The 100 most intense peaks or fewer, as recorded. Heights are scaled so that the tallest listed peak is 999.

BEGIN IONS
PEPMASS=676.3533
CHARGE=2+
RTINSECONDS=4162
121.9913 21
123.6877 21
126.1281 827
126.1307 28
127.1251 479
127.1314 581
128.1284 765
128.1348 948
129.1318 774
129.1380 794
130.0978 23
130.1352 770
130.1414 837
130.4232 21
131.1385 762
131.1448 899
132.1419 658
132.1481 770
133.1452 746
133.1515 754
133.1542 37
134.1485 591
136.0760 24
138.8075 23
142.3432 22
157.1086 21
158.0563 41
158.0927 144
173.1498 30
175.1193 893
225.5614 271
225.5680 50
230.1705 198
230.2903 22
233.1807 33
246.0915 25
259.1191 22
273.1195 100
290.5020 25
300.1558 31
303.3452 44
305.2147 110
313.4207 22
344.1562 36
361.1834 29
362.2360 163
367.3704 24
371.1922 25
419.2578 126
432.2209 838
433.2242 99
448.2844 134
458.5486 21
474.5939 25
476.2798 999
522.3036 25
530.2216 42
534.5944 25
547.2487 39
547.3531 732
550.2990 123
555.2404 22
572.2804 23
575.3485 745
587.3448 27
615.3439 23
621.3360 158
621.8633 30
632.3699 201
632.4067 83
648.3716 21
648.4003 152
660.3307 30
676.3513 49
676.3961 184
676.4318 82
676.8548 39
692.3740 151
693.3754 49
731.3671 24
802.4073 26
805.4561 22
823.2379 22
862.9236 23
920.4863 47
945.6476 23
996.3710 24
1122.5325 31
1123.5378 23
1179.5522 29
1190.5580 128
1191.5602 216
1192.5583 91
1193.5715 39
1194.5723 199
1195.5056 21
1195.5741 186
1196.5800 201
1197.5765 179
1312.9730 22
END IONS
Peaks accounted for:
175.12  y(1)
361.18  y(3)
432.22  y(4)
547.25  y(5)
660.33  y(6)
731.37  y(7)
802.41  y(8)
419.26  b(1)
550.30  b(2)
621.34  b(3)
692.37  b(4)
805.46  b(5)
920.49  b(6)
157.11  y(1)-H2O
158.09  y(1)-NH3
273.12  y(2)-NH3
344.16  y(3)-NH3
530.22  y(5)-NH3
522.30  a(2)
676.35  prec 2+
300.16  int. ALD
371.19  int. AALD
305.21  cleaved tag
126.13  reporter ion
126.13  reporter ion
127.13  reporter ion
127.13  reporter ion
128.13  reporter ion
128.13  reporter ion
129.13  reporter ion
129.14  reporter ion
130.14  reporter ion
130.14  reporter ion
131.14  reporter ion
131.14  reporter ion
132.14  reporter ion
132.15  reporter ion
133.15  reporter ion
133.15  reporter ion
133.15  reporter ion
134.15  reporter ion
433.22  y(4) M+1
676.85  prec 2+ M+1
693.38  b(4) M+1
Match: (+304.21)-NMAALDAADR (confident)
Elemental formula: C49[13C]7H95N15[15N]2O19S; Monoisotopic mass: 1350.6886 Da; Bonds covered: 8 of 9; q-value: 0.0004; Source protein: CDP-diacylglycerol--inositol 3-phosphatidyltransferase (Cdipt, P70500); Neutral mass: 1350.692 Da

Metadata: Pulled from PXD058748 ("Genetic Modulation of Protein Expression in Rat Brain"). The sample material stems from Rattus norvegicus. Recorded for this sample: material: whole brain. Proteins were digested with trypsin. Acquired on Orbitrap Fusion with HCD.